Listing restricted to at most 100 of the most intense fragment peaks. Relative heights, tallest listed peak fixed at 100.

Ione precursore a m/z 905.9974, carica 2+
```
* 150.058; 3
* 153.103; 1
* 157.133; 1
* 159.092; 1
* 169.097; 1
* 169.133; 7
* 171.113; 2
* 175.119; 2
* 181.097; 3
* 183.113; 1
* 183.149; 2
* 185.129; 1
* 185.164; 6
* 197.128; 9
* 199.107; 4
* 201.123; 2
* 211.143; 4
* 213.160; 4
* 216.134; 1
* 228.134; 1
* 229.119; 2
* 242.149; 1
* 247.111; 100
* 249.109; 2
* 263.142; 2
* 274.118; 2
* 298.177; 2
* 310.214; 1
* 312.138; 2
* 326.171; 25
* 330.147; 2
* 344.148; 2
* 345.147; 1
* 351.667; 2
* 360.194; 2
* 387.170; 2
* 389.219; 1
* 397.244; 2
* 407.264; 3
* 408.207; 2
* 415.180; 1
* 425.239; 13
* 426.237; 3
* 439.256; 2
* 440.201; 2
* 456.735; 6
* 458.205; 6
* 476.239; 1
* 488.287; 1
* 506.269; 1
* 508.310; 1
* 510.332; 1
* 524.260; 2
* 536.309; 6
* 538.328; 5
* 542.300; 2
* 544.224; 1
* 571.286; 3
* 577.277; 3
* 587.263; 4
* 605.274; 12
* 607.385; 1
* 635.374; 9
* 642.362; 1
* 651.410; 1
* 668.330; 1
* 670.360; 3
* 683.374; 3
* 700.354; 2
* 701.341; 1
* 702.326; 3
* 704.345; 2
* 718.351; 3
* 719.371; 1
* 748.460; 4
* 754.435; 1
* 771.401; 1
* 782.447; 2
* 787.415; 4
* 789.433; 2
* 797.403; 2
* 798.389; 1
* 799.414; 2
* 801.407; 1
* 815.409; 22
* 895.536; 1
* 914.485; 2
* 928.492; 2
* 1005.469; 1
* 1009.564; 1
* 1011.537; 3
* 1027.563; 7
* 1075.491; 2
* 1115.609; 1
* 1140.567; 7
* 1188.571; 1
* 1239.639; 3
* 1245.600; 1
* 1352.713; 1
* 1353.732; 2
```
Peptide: LVPTMGAFPLPVEVIPM (99%)
Modifications: none
Error: +1.6 ppm
Matched intensity: 54%
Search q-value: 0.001
Protein: Ribose-5-phosphate isomerase A (cbbI2, Q1LLK9)
Neutral mass: 1809.980 Da
Specificity: one end was not made by the enzyme
Order taken from the database: L1-V2, T4-M5, G6-A7, F8-P9, P11-V14
Peaks accounted for: {"150.058": "y1+", "185.164": "a2+", "213.160": "b2+", "247.111": "y2+", "298.177": "internal-VPT", "310.214": "b3+", "312.138": "internal-PTM-H2O", "326.171": "internal-PVE", "330.147": "internal-PTM", "360.194": "y3+", "387.170": "internal-PTMG", "407.264": "internal-PLPV", "425.239": "internal-PVEV", "439.256": "internal-LPVE", "458.205": "internal-PTMGA", "536.309": "internal-PLPVE", "542.300": "b5+", "605.274": "internal-PTMGAF", "635.374": "internal-PLPVEV", "642.362": "a7+", "670.360": "b7+", "799.414": "b8-H2O+", "914.485": "b9+", "1009.564": "b10-H2O+", "1027.563": "b10+"}

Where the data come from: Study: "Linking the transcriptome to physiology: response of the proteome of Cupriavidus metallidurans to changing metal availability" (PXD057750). Sampled organism(s): Cupriavidus metallidurans CH34. Sample details: medium: Tris-buffered mineral salt medium with sodium gluconate. Protein cleavage by trypsin. MS2 spectra: HCD, acquired on Orbitrap Exploris 480.